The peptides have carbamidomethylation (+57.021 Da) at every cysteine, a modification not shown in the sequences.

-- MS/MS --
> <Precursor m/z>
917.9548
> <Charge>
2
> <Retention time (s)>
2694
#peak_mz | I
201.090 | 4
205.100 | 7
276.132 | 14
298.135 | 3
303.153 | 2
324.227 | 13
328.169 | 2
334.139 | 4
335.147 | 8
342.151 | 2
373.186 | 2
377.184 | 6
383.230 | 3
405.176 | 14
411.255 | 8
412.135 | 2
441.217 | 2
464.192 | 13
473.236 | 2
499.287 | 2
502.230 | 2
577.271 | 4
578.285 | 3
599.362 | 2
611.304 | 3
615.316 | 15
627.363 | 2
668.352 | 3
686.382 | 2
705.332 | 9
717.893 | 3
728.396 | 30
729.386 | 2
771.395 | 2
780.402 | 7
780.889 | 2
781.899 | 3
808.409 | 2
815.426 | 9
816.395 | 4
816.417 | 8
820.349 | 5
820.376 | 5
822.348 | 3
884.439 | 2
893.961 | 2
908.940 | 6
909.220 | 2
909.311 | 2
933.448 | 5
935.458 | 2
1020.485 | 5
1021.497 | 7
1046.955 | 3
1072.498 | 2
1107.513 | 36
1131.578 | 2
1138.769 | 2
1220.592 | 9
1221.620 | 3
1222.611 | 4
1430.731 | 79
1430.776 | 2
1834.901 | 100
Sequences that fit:
  GFAEPILSSLDQIECR	near certain, 99%
Precursor mass error: +1.1 ppm
Explained intensity: 77%
Organism: Caulobacter vibrioides
Precursor neutral mass: 1833.895 Da
Fragment matches:
| m/z | ion |
|---|---|
| 205.10 | b2 |
| 276.13 | b3 |
| 324.23 | internal PIL |
| 335.15 | y2 |
| 377.18 | a4 |
| 405.18 | b4 |
| 464.19 | y3 |
| 502.23 | b5 |
| 577.27 | y4 |
| 615.32 | b6 |
| 705.33 | y5 |
| 728.40 | b7 |
| 771.40 | y13-H2O 2+ |
| 780.40 | y13 2+ |
| 815.43 | b8 |
| 820.35 | y6 |
| 884.44 | b9-H2O |
| 908.94 | prec-H2O 2+ |
| 933.45 | y7 |
| 1020.49 | y8 |
| 1107.51 | y9 |
| 1220.59 | y10 |
| 1430.73 | y12 |
| 1834.90 | prec |

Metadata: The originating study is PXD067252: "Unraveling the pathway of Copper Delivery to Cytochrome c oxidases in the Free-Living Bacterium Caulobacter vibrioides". The sample was taken from Caulobacter vibrioides NA1000. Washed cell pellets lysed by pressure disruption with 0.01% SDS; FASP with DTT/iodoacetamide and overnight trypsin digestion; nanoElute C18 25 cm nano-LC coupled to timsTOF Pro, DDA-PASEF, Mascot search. Experimental condition: strain: NA1000; material: whole cells. Digestion was done with trypsin. Instrument | timsTOF Pro.